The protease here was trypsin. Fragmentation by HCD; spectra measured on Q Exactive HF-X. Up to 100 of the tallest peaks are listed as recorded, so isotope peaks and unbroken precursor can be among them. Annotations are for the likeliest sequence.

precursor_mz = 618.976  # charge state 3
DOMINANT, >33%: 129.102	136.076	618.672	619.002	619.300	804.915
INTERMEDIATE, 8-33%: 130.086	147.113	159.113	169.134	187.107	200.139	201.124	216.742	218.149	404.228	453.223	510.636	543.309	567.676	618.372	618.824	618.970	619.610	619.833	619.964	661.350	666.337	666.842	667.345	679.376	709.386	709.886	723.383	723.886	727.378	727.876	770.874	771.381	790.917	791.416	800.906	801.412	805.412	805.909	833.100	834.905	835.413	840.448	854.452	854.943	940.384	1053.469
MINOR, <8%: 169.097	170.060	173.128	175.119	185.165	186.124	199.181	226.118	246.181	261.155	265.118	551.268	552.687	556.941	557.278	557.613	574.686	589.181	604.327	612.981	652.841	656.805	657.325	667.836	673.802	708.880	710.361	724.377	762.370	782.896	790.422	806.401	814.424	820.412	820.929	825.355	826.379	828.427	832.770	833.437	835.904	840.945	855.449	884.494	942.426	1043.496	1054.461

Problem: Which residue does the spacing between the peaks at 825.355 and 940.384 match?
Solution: The spacing of 115.029 matches aspartate (D), whose residue mass is 115.027.

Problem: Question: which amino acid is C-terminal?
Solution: K, lysine.

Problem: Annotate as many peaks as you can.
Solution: {"147.113": "y1", "218.149": "y2", "825.355": "y7", "940.384": "y8", "1053.469": "y9", "656.805": "y11++", "770.874": "y13++", "834.905": "y14++", "556.941": "y14+++", "187.107": "b2", "543.309": "b5", "129.102": "y1-H2O", "130.086": "y1-NH3", "200.139": "y2-H2O", "201.124": "y2-NH3", "826.379": "y14-NH3++", "169.097": "b2-H2O", "657.325": "b6-NH3", "159.113": "a2", "612.981": "precursor-H2O+++", "618.970": "precursor+++", "557.278": "y14+++ M+1", "557.613": "y14+++ M+2", "619.300": "precursor+++ M+1", "771.381": "y13++ M+1", "835.413": "y14++ M+1"}

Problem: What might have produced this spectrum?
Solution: SVKEVMKLDDDETFAK, probability 99%